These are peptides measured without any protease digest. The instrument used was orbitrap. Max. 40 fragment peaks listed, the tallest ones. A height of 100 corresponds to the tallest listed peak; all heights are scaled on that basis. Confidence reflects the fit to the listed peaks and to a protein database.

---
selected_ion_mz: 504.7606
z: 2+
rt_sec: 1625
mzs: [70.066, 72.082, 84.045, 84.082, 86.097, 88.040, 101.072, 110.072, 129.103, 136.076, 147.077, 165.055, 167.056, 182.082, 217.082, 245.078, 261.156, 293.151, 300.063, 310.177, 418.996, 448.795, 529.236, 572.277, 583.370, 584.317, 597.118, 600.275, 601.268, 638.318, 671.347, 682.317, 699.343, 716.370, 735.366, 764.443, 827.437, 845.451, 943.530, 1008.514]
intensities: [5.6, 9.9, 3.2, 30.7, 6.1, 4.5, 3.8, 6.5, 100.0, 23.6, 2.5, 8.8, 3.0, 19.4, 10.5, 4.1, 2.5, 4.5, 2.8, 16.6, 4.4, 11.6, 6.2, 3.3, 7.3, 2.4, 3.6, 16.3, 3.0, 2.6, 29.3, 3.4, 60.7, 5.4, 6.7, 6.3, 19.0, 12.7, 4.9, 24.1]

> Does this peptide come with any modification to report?
No reportable modification.

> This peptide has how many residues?
The peptide is 8 residues long.

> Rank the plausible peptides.
DEQRAVKY (prob. 99%)

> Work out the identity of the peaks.
182.082: y(1), 310.177: y(2), 764.443: y(6), 245.078: b(2), 529.236: b(4), 600.275: b(5), 699.343: b(6), 827.437: b(7), 293.151: y(2)-NH3, 682.317: b(6)-NH3, 88.040: a(1), 217.082: a(2), 572.277: a(5), 671.347: a(6), 1008.514: precursor, 72.082: Imm-V, 84.045: Imm-E-H2O, 84.082: Imm-K-NH3, 101.072: Imm-Q, 136.076: Imm-Y

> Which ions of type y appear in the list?
y1, y2 and y6.

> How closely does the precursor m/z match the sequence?
The deviation from the calculated m/z of 504.7591 is +3.0 ppm.

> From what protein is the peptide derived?
DAP3-binding cell death enhancer 1 (DELE1, Q14154), residues 368 to 375.

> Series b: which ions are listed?
b2, b4, b5, b6 and b7.